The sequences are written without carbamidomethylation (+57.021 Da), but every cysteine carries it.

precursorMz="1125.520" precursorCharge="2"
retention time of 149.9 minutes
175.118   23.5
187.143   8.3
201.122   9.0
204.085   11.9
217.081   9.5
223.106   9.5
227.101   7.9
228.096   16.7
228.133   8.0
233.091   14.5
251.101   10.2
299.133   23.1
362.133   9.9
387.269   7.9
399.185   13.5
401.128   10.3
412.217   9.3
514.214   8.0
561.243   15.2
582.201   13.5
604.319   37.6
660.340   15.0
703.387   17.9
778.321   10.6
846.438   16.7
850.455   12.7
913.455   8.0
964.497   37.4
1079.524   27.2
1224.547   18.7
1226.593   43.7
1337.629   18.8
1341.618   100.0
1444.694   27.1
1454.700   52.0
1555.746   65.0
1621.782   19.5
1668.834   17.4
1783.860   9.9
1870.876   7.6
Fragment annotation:
175.118,y1 +R
387.269,y3 +LV
604.319,y5 +GC
703.387,y6 +V
850.455,y7 +F
964.497,y8 +N
1079.524,y9 +D
1226.593,y10 +F
1341.618,y11 +D
1454.700,y12 +I
1555.746,y13 +T
1668.834,y14 +L
1783.860,y15 +D
1870.876,y16 +S
251.101,b2 +YS
582.201,b5 +ESD
233.091,b2-H2O
362.133,b3-H2O
778.321,b7-H2O
223.106,a2
217.081,int(SE)
Shortlist:
  YSESDLTIDFDNFVGCLVR, 0.99
Monoisotopic mass: 2249.0310 Da
Cleavages seen: 15 of 18
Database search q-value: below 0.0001
Residues whose order the peaks leave open: Y1-S2, G15-C16, L17-V18

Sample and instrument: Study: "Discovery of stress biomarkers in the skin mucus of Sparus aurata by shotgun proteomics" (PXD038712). Organism of origin: Sparus aurata. Experimental condition: material: skin mucus; treatment: hypoxia. Enzyme used for proteolysis: trypsin. The spectra were recorded on Q Exactive.